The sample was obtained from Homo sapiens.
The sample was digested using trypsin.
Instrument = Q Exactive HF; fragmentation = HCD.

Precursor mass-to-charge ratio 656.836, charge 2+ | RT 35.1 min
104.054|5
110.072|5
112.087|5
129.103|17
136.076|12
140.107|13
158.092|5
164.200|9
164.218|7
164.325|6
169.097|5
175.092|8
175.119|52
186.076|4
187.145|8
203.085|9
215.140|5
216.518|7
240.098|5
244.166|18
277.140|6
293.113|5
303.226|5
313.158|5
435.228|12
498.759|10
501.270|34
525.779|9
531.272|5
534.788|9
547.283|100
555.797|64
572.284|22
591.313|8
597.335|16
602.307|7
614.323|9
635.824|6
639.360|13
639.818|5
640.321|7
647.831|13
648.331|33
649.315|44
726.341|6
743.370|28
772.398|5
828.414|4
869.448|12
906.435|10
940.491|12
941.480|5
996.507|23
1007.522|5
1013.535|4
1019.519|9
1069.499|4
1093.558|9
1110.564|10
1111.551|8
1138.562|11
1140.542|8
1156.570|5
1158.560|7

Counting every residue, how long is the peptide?
12 residues.

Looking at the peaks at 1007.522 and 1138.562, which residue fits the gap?
Gap 131.040: methionine (M), residue mass 131.040.

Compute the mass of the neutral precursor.
First m/z − 1.00728, then × 2: 1311.657 Da.

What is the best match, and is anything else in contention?
MAPPASRAPQMR, probability 99%

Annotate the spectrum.
y(1)+ 175.12 | y(4)+ 531.27 | y(5)+ 602.31 | y(9)+ 1013.54 | y(10)+ 1110.56 | y(10)++ 555.80 | y(11)++ 591.31 | b(2)+ 203.09 | b(10)+ 1007.52 | b(11)+ 1138.56 | y(1)-NH3+ 158.09 | y(7)-NH3+ 828.41 | y(9)-NH3+ 996.51 | y(9)-NH3++ 498.76 | y(10)-NH3+ 1093.56 | y(10)-NH3++ 547.28 | a(2)+ 175.09 | prec-H2O++ 647.83 | prec-NH3++ 648.33 | internal-AP 169.10 | immonium M 104.05 | immonium R-NH3 112.09

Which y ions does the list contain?
y1, y4, y5, y9, y10 and y11.

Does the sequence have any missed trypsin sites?
The missed-cleavage count is 1, with no cut after R7.